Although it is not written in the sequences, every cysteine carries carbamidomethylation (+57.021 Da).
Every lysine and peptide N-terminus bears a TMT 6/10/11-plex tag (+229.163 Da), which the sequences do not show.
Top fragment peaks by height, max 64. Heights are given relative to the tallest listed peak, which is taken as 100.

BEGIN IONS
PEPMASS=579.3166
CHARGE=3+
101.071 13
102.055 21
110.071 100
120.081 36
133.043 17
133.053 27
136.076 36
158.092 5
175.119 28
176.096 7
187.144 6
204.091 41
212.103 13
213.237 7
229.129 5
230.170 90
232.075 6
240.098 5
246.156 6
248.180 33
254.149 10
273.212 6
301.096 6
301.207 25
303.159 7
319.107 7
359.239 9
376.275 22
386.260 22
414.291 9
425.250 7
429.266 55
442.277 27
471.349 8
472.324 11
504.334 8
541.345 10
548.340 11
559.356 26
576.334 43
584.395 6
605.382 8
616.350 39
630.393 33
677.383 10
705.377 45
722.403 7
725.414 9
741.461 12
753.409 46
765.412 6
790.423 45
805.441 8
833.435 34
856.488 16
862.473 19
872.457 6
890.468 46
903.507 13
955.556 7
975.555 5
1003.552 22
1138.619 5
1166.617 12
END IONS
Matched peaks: y1 +R at 175.119 | y2 +A at 246.156 | y3 +L at 359.239 | y4 +L at 472.324 | y5 +S at 559.356 | y6 +A at 630.393 | y7 +C at 790.423 | y8 +L at 903.507 | b1 +A at 301.207 | b2 +Q at 429.266 | b3 +F at 576.334 | b4 +E at 705.377 | b5 +Q at 833.435 | y1-NH3 at 158.092 | y2-NH3 at 229.129 | y5-H2O at 541.345 | a1 at 273.212 | a3 at 548.340 | a4 at 677.383 | a5 at 805.441 | CAS-H2O internal at 301.096 | CAS internal at 319.107 | Q immonium at 101.071 | E immonium at 102.055 | F immonium at 120.081 | C(cam) immonium at 133.043 | intact tag at 230.170
Assignment: AQFEQLCASLLAR, 99%
Calculated mass: 1734.9290 Da
Explained intensity: 48%
Bonds covered: 12 of 12
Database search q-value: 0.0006
Neutral mass: 1734.928 Da

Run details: Source species: Homo sapiens. Recorded for this sample: material: esophageal biopsy; multiplexed: Barrett's esophagus, paired adjacent normal and non-Barrett's control biopsies. Protein digestion was performed with trypsin. Mass spectrometer used: Q Exactive HF-X. These are deconvoluted peaks, so an ion of higher charge, the precursor included, can appear at its 1+ m/z.